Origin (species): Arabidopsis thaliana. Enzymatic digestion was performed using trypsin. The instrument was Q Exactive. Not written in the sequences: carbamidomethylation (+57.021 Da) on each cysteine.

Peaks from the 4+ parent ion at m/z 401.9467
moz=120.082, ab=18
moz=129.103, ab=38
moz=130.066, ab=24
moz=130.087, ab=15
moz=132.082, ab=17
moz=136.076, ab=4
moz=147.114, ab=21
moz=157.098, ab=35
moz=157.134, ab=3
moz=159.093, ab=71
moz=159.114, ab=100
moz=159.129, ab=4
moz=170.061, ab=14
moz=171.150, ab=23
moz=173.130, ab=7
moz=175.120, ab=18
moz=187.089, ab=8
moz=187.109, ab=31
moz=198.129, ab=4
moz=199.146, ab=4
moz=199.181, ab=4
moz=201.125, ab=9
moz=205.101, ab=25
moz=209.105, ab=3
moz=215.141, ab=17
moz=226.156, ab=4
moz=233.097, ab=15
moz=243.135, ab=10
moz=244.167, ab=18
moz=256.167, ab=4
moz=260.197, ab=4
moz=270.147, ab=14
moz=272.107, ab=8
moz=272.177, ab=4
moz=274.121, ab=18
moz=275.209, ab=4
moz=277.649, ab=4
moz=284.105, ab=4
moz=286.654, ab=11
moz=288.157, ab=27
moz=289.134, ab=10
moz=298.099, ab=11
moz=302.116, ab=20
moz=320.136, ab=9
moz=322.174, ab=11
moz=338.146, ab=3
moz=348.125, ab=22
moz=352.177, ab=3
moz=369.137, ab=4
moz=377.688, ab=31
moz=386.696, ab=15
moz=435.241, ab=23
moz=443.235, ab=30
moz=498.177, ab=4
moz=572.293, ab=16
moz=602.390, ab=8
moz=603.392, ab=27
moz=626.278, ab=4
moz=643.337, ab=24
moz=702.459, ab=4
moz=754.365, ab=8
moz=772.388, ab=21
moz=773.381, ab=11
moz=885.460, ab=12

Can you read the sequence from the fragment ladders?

With m/z 401.9467 and charge 4+, the precursor has a neutral mass of 1603.758 Da.

Take water plus a proton (19.018) as the start and read the y series from the C-terminus:
y1 147.114: +128.096 = K
y2 275.209: +128.095 = K
y3 435.241: +160.032 = C(+57.02)
y4 572.293: +137.052 = H
y5 643.337: +71.044 = A
y6 772.388: +129.051 = E
y7 885.460: +113.072 = L/I
Gap from the last y ion to MH+: 719.30 = a gap that this step does not resolve

The b ions, taken from the N-terminus, build up from a proton (1.007):
b2 187.109: +186.102 = a mass that would fit S + V
b3 288.157: +101.048 = T

Across the two ladders, b 288.157 to the complement of y 885.460: 432.16 = a gap that this step does not resolve

Putting the steps together: <186.102>T<432.16>LEAHCKK. This is not a full sequence. L is written for L/I.

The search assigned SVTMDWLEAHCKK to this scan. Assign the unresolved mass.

The gap of 186.102 is SV, calculated 186.100.
The gap of 432.16 is MDW, calculated 432.147.
The whole peptide comes to 1603.749 Da, against 1603.758 measured.

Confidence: very high
Peak assignments: y_1-H2O at 129.103, y_1-NH3 at 130.087, y_1 at 147.114, W immonium at 159.093, a_2 at 159.114, int VT-CO at 173.130, b_2 at 187.109, int VT at 201.125, int TM-CO at 205.101, int AH at 209.105, int LE-CO at 215.141, int TM at 233.097, int LE at 243.135, b_3-H2O at 270.147, int DW-CO at 274.121, y_2 at 275.209, y_4++ at 286.654, b_3 at 288.157, int CK at 289.134, int HC at 298.099, int DW at 302.116, int EAH-H2O at 320.136, y_5++ at 322.174, int EAH at 338.146, int TMD at 348.125, int AHC at 369.137, y_6-H2O++ at 377.688, y_6++ at 386.696, y_3 at 435.241, y_7++ at 443.235, int EAHC at 498.177, y_4 at 572.293, y_5 at 643.337, y_6-H2O at 754.365, y_6 at 772.388, y_7 at 885.460